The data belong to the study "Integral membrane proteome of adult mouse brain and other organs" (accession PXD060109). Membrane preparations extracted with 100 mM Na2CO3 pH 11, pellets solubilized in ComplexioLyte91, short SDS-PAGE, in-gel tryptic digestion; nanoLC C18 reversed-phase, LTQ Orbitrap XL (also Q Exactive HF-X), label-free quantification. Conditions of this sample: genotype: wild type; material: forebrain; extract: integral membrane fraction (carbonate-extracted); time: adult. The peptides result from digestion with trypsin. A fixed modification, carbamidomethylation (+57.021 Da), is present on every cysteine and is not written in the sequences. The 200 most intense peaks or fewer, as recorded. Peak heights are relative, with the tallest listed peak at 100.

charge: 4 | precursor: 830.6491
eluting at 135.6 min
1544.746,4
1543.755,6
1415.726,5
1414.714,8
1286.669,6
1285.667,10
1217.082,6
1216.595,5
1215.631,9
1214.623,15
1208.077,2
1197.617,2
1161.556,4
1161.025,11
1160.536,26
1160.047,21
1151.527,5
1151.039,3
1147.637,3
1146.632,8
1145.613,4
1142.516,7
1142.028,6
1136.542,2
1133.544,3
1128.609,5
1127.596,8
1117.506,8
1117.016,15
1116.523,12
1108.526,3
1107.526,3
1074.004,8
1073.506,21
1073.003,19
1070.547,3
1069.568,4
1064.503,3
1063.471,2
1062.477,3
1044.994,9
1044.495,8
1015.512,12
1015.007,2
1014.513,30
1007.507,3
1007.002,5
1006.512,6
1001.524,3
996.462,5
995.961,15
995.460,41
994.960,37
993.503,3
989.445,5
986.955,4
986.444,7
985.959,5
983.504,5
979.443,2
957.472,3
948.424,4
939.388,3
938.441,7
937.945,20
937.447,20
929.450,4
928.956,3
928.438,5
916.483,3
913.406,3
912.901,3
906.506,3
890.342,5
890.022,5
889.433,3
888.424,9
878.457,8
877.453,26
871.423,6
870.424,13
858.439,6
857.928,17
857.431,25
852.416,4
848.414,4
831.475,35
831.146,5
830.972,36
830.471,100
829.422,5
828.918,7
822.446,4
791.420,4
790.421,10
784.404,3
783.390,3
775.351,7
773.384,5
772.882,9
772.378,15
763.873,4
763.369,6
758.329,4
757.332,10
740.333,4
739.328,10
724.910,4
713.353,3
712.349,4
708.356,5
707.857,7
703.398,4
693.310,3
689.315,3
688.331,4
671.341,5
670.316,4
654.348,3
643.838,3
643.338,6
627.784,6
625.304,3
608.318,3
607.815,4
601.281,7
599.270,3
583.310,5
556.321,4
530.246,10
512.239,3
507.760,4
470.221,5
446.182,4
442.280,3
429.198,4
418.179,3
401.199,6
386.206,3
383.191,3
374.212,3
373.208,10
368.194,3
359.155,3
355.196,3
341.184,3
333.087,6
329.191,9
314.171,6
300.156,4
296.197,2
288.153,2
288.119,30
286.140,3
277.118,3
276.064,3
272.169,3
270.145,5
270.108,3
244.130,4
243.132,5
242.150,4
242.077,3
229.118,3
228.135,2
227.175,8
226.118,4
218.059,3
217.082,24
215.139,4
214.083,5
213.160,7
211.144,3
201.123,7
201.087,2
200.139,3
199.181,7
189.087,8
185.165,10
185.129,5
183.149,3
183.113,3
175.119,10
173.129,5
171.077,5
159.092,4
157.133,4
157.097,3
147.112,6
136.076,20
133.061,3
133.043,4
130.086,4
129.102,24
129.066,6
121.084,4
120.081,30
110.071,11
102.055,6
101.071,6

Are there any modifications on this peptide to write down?
No, none to report.

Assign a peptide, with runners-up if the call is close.
TDALEASSLLSSGVDCGLEEASLHSSFNLGPR
Reliability: confident
Alternatives: nothing close

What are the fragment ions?
175.119 y1+, 272.169 y2+, 329.191 y3+, 442.280 y4+, 556.321 y5+, 790.421 y7+, 877.453 y8+, 1014.513 y9+, 507.760 y9++, 1127.596 y10+, 1214.623 y11+, 607.815 y11++, 1285.667 y12+, 643.338 y12++, 1414.714 y13+, 707.857 y13++, 1543.755 y14+, 772.378 y14++, 828.918 y15++, 857.431 y16++, 937.447 y17++, 625.304 y17+++, 994.960 y18++, 1044.495 y19++, 1073.003 y20++, 1116.523 y21++, 1160.047 y22++, 217.082 b2+, 288.119 b3+, 401.199 b4+, 530.246 b5+, 601.281 b6+, 775.351 b8+, 888.424 b9+, 1001.524 b10+, 763.369 y14-H2O++, 928.438 y17-H2O++, 985.959 y18-H2O++, 986.444 y18-NH3++, 1107.526 y21-H2O++, 1151.039 y22-H2O++, 1151.527 y22-NH3++, 1208.077 y23-NH3++, 270.108 b3-H2O+, 383.191 b4-H2O+, 512.239 b5-H2O+, 757.332 b8-H2O+, 870.424 b9-H2O+, 983.504 b10-H2O+, 1070.547 b11-H2O+, 189.087 a2+, 373.208 a4+, 129.102 internal GV-CO, 157.097 internal GV, 157.133 internal AL-CO, 173.129 internal SL-CO, 183.113 internal SL-H2O, 185.129 internal AL, 199.181 internal LL-CO, 200.139 internal NL-CO, 201.087 internal EA, 201.123 internal SL, 215.139 internal LE-CO, 218.059 internal CG, 226.118 internal SGV-H2O, 227.175 internal LL, 228.135 internal NL, 243.132 internal LE, 244.130 internal SGV, 270.145 internal SSL-H2O, 276.064 internal DC, 288.153 internal SSL, 300.156 internal DAL, 314.171 internal ALE, 333.087 internal DCG, 359.155 internal SGVD, 429.198 internal DALE, 102.055 E immonium, 110.071 H immonium, 120.081 F immonium, 133.043 C(cam) immonium, 121.084 F immonium iso1, 374.212 a4+ iso1, 608.318 y11++ iso1, 643.838 y12++ iso1, 708.356 y13++ iso1, 758.329 b8-H2O+ iso1, 763.873 y14-H2O++ iso1, 772.882 y14++ iso1, 773.384 y14++ iso2, 791.420 y7+ iso1, 829.422 y15++ iso1, 857.928 y16++ iso1, 871.423 b9-H2O+ iso1, 878.457 y8+ iso1, 889.433 b9+ iso1, 937.945 y17++ iso1, 938.441 y17++ iso2, 995.460 y18++ iso1, 995.961 y18++ iso2, 996.462 y18++ iso3, 1015.512 y9+ iso1, 1044.994 y19++ iso1, 1073.506 y20++ iso1, 1074.004 y20++ iso2, 1117.016 y21++ iso1, 1128.609 y10+ iso1, 1215.631 y11+ iso1, 1286.669 y12+ iso1, 1415.726 y13+ iso1, 1544.746 y14+ iso1